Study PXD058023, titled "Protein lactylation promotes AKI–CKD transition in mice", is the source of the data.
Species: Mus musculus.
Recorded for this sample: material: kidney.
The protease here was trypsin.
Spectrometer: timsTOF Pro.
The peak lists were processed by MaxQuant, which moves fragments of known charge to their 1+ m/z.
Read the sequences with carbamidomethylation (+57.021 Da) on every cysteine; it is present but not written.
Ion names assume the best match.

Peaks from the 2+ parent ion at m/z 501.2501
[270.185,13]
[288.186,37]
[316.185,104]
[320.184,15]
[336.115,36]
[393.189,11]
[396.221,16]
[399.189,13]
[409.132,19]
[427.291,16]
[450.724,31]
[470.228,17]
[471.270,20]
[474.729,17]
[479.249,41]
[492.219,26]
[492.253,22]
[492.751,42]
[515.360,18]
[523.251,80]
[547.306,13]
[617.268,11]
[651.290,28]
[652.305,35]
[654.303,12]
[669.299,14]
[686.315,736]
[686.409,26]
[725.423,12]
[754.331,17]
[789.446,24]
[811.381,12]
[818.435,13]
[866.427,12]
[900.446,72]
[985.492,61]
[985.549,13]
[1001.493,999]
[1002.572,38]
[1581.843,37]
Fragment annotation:
y(5) 523.251
y(6) 686.315
y(7) 900.446
y(7)++ 450.724
b(2) 316.185
b(3) 479.249
b(5) 651.290
y(6)-NH3 669.299
precursor-H2O++ 492.253
precursor 1001.493
Possible identities:
1. TK[hydroxyisobutyryl]YGDFGK | fairly high, 90%
PTMs: hydroxyisobutyrylation on K2
Molecular formula: C46H68N10O15
Precursor mass error: -0.9 ppm
Intensity explained: 77%
Cleavages seen: 4 of 7
Protein's organism: Mus musculus
Termini: one end was not made by the enzyme